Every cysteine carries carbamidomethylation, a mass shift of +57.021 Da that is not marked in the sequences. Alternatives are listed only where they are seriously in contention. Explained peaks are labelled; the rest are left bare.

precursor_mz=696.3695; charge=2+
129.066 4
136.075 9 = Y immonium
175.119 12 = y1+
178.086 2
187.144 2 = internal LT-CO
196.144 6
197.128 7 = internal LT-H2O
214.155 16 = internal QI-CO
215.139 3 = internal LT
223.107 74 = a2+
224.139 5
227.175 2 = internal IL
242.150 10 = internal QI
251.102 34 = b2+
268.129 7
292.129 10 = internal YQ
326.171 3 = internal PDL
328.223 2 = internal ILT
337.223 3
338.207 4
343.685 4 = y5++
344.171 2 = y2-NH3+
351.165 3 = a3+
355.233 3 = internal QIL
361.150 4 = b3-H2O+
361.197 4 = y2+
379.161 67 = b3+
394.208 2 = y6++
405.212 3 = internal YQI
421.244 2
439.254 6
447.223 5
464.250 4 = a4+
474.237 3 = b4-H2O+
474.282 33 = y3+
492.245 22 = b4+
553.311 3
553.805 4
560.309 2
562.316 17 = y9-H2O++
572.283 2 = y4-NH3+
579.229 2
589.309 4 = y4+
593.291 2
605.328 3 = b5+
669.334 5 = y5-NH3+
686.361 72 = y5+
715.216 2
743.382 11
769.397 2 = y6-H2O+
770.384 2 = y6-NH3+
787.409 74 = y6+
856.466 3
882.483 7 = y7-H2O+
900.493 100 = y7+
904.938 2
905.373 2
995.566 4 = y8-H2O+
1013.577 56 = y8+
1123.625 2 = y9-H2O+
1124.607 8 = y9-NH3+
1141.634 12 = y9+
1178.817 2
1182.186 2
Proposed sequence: SYQILTPDLWR - very high
Mods: none; Calculated mass: 1390.7245 Da; Error: -0.0 ppm; Explained intensity: 90%; Backbone bonds with an ion: 9 of 10; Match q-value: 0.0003; Taxon: Phaffia rhodozyma

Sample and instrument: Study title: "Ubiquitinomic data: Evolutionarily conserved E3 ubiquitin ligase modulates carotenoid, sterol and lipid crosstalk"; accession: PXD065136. Sample species: Phaffia rhodozyma. The study asks how the E3 ubiquitin ligase PTR1 regulates carotenoid, sterol and lipid metabolism in the astaxanthin-producing yeast Xanthophyllomyces dendrorhous. Ubiquitinated peptides from wild-type strain CBS 6938 cells were compared with those from a PTR1-disrupted mutant. Conditions of this sample: strain: CBS 6938; material: cells; time: 12 h culture; extract: K-ε-GG ubiquitin remnant peptide enrichment. Proteins were proteolysed with trypsin. Acquisition: HCD on Q Exactive HF-X.